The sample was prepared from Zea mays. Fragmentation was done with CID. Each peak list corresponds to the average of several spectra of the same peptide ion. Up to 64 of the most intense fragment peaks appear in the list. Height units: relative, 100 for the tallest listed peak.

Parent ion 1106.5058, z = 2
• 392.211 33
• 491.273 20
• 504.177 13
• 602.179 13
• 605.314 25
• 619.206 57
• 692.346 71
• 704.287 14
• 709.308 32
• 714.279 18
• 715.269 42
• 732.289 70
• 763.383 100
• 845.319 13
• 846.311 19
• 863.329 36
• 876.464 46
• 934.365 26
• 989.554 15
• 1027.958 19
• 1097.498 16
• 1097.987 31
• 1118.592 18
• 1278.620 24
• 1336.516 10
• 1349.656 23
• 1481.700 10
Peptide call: SAC(cam)ANDIMAC(cam)ELLASNVSSAK
P(correct): 0.99
Bonds covered: 13 of 20
Stretches of unproven order: S1-N5, S18-K21
Labelled peaks: 392.211 = y4; 491.273 = y5; 504.177 = b5; 602.179 = b6-NH3; 605.314 = y6; 619.206 = b6; 692.346 = y7; 704.287 = a7; 714.279 = b7-H2O; 715.269 = b7-NH3; 732.289 = b7; 763.383 = y8; 845.319 = b8-H2O; 846.311 = b8-NH3; 863.329 = b8; 876.464 = y9; 934.365 = b9; 989.554 = y10; 1097.498 = precursor-H2O^2; 1097.987 = precursor-NH3^2; 1118.592 = y11; 1278.620 = y12; 1336.516 = b12; 1349.656 = y13